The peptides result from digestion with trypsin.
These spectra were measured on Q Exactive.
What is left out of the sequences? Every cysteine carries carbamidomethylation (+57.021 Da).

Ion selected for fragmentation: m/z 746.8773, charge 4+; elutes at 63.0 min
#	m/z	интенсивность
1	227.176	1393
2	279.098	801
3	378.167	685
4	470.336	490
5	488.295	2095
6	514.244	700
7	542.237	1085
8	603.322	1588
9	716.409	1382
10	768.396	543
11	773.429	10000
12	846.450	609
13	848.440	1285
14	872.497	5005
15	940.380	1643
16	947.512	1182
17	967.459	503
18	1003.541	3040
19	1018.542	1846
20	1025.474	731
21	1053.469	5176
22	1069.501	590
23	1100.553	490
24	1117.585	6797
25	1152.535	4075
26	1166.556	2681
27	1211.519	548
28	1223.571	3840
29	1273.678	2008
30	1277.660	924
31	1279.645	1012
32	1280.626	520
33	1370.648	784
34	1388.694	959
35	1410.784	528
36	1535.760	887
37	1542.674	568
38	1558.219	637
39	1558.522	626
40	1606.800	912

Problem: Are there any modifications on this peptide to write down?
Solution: No, none.

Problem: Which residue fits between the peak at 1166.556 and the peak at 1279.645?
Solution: Peak-to-peak difference 113.089; matches leucine or isoleucine (L/I), residue mass 113.084.

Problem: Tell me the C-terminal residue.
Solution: That is arginine (R).

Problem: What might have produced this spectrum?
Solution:
#1 IIAGFEHPDEGIVAFDGVNMVGIDANKR	0.99

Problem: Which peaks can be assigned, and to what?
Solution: [(227.176, "b2"), (488.295, "y4"), (603.322, "y5"), (716.409, "y6"), (768.396, "b7"), (773.429, "y7"), (872.497, "y8"), (1003.541, "y9"), (1100.553, "y10-NH3"), (1117.585, "y10"), (1166.556, "b11"), (1273.678, "y12"), (1279.645, "b12"), (1370.648, "y26-H2O++"), (1388.694, "y13"), (1535.760, "y14"), (1606.800, "y15")]

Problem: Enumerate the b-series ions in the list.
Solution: b2, b7, b11 and b12.

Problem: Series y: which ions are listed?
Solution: y4, y5, y6, y7, y8, y9, y10, y12, y13, y14 and y15.